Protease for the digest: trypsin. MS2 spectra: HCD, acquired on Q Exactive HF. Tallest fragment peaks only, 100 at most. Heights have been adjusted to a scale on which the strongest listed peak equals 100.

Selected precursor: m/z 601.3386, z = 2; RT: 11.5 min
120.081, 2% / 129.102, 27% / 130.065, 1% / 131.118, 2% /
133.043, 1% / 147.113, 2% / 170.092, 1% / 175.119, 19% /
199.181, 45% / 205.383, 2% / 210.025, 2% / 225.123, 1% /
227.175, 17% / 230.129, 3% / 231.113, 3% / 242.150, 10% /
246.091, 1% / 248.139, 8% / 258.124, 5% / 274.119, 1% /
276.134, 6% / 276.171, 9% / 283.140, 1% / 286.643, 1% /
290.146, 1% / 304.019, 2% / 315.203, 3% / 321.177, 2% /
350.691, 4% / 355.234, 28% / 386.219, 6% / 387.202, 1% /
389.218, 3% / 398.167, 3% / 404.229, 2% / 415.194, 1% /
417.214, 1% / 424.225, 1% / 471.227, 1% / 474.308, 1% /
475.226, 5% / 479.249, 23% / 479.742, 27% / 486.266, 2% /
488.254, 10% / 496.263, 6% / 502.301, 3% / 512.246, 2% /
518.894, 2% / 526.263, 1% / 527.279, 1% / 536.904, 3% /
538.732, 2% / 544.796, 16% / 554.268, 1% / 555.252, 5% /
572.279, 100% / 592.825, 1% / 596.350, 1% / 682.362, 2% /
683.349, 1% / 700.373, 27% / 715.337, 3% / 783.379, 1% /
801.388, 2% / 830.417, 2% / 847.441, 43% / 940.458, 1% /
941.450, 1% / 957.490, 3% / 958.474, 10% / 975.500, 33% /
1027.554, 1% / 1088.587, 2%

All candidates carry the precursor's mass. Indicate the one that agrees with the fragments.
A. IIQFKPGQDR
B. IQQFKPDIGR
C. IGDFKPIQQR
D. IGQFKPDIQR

It's A: IIQFKPGQDR. Count of matched b and y ions: 17 for A, 5 for B, 5 for C and 4 for D.

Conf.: 99%
Fragment annotation: 175.119 -> y1 | 290.146 -> y2 | 475.226 -> y4 | 572.279 -> y5 | 286.643 -> y5++ | 700.373 -> y6 | 350.691 -> y6++ | 847.441 -> y7 | 424.225 -> y7++ | 975.500 -> y8 | 488.254 -> y8++ | 1088.587 -> y9 | 544.796 -> y9++ | 227.175 -> b2 | 355.234 -> b3 | 502.301 -> b4 | 1027.554 -> b9 | 554.268 -> y5-H2O | 555.252 -> y5-NH3 | 682.362 -> y6-H2O | 683.349 -> y6-NH3 | 830.417 -> y7-NH3 | 957.490 -> y8-H2O | 958.474 -> y8-NH3 | 479.249 -> y8-H2O++ | 479.742 -> y8-NH3++ | 199.181 -> a2 | 474.308 -> a4 | 592.825 -> precursor-NH3++ | 242.150 -> internal-IQ | 248.139 -> internal-QF-CO | 276.134 -> internal-QF | 276.171 -> internal-FK | 283.140 -> internal-PGQ | 389.218 -> internal-IQF | 398.167 -> internal-PGQD | 404.229 -> internal-QFK | 120.081 -> imm(F)